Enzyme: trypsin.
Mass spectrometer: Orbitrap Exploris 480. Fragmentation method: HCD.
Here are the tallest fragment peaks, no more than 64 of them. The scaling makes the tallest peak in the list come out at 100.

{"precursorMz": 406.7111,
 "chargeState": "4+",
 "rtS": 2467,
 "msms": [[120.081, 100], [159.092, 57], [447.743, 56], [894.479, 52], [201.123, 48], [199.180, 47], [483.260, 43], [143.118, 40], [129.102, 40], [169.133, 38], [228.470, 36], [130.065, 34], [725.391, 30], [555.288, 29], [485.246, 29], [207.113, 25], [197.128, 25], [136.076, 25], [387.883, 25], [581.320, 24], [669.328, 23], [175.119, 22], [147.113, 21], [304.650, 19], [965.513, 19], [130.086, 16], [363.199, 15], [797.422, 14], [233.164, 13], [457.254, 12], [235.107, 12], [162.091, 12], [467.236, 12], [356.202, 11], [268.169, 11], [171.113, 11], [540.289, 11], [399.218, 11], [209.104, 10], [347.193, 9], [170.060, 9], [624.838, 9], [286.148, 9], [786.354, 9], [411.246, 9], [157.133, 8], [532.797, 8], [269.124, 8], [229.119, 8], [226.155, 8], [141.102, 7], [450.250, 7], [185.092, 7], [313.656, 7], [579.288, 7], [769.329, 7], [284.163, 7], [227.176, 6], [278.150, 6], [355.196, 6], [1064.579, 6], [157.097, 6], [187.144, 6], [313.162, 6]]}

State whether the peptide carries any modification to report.
No reportable modification.

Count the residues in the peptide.
Peptide length = 14 residues.

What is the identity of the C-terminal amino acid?
K, that is, lysine.

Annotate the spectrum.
[(147.113, "y1"), (347.193, "y3"), (162.091, "y4+++"), (555.288, "y5"), (278.150, "y5++"), (725.391, "y7"), (363.199, "y7++"), (286.148, "b2"), (485.246, "b4"), (786.354, "b6"), (129.102, "y1-H2O"), (130.086, "y1-NH3"), (269.124, "b2-NH3"), (467.236, "b4-H2O"), (769.329, "b6-NH3"), (457.254, "a4"), (356.202, "internal-RAQ"), (159.092, "imm. W")]

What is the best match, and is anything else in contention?
ERAQWDIGIAHAEK (prob. 99%)

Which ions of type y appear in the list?
y1, y3, y4, y5 and y7.